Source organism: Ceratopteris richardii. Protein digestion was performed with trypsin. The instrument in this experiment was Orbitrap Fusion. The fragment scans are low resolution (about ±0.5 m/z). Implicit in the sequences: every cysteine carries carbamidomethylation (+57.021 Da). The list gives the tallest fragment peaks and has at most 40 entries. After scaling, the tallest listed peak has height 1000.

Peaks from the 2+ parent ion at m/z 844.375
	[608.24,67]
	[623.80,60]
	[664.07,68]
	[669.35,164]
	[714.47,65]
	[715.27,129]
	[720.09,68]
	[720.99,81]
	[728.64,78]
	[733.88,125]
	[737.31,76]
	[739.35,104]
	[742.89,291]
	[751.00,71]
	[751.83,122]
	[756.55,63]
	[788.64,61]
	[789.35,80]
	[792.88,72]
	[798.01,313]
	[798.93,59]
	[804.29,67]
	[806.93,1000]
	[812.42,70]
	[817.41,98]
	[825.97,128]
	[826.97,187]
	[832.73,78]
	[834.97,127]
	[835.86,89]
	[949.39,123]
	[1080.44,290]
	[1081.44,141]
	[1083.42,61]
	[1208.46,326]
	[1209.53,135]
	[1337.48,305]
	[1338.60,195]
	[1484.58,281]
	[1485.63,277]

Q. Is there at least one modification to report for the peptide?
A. No, there is none to report.

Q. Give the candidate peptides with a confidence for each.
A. LTSFHESFMQEFQG, near certain, 99%

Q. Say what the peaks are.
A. 608.24: y5 | 669.35: b11++ | 715.27: b6 | 737.31: y12++ | 739.35: y6 | 742.89: b12++ | 798.01: b13-H2O++ | 806.93: b13++ | 949.39: b8 | 1080.44: b9 | 1081.44: b9 M+1 | 1208.46: b10 | 1209.53: b10 M+1 | 1337.48: b11 | 1338.60: b11 M+1 | 1484.58: b12 | 1485.63: b12 M+1

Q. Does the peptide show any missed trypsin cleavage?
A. There are none.